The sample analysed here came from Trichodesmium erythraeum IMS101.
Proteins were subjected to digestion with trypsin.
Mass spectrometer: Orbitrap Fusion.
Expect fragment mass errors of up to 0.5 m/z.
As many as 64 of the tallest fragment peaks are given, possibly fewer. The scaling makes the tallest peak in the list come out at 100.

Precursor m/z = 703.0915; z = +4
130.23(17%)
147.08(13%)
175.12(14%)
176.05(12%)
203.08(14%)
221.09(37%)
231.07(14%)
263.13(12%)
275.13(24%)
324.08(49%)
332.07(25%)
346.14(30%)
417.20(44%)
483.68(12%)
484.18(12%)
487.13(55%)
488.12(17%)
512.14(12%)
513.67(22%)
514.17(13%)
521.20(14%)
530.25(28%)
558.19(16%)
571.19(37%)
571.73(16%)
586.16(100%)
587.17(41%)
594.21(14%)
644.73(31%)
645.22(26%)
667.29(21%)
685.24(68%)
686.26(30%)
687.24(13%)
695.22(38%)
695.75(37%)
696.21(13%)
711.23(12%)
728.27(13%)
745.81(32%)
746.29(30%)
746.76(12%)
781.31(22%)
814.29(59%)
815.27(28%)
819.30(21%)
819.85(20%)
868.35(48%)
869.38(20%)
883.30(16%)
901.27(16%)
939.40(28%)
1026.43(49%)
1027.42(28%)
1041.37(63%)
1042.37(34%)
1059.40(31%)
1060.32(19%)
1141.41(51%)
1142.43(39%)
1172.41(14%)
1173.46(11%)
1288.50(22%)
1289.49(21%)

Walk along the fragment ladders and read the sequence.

The precursor at m/z 703.0915, charge 4+, has a neutral mass of 2808.337 Da.

Here is the y series, read from the C-terminus and starting from water plus a proton (19.018):
y1 147.08: +128.06 = K/Q
y? 275.13: +128.05 = a gap that may be K/Q, or A + G (this step gives no order)
y? 346.14: +71.01 = A
y? 417.20: +71.06 = A
y? 530.25: +113.05 = L/I
y? 667.29: +137.04 = H
y? 781.31: +114.02 = N
y? 868.35: +87.04 = S
y? 939.40: +71.05 = A
y? 1026.43: +87.03 = S
y? 1141.41: +114.98 = D
y? 1288.50: +147.09 = F
From the last y ion to the whole peptide (MH+): 1520.84 = unidentified residues

b ladder, read from the N-terminal end, beginning with a proton (1.007):
b? 324.08: +323.07 = a gap that may be C(+57.02) + Y, or H + W (this step gives no order)
b? 487.13: +163.05 = Y
b? 586.16: +99.03 = V
b? 685.24: +99.08 = V
b? 814.29: +129.05 = E
b? 901.27: +86.98 = S
b? 1059.40: +158.13 = a gap that may be A + S, or G + T (this step gives no order)
b? 1172.41: +113.01 = L/I

From b 1172.41, y 1288.50 and the neutral mass: 349.44 = a gap that may be W + Y (this step gives no order)

So far the sequence reads [323.07]YVVES[158.13]L[349.44]FDSASNHLAA[128.05](K/Q), with masses in place of the unread parts. Mass does not tell L from I, so L stands for either.

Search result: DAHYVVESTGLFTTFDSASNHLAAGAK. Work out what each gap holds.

Gap 323.07 -> DAH (323.123)
Gap 158.13 -> TG (158.069)
Gap 349.44 -> FTT (349.164)
Gap 128.05 -> GA (128.059)
Whole peptide: calculated 2808.335 Da, measured 2808.337.

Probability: 99%
Interpreted peaks: 147.08 [y1], 275.13 [y3], 346.14 [y4], 417.20 [y5], 530.25 [y6], 667.29 [y7], 781.31 [y8], 868.35 [y9], 939.40 [y10], 1026.43 [y11], 513.67 [y11^2], 1141.41 [y12], 571.19 [y12^2], 1288.50 [y13], 644.73 [y13^2], 695.22 [y14^2], 745.81 [y15^2], 819.30 [y16^2], 324.08 [b3], 487.13 [b4], 586.16 [b5], 685.24 [b6], 814.29 [b7], 901.27 [b8], 1059.40 [b10], 1172.41 [b11], 711.23 [b13^2], 1041.37 [b10-H2O], 558.19 [a5], 883.30 [b8-H2O or b16-H2O^2], 488.12 [b4 iso1], 587.17 [b5 iso1], 686.26 [b6 iso1], 815.27 [b7 iso1], 869.38 [y9 iso1], 1027.42 [y11 iso1], 1042.37 [b10-H2O iso1], 1060.32 [b10 iso1], 1142.43 [y12 iso1], 1173.46 [b11 iso1], 1289.49 [y13 iso1]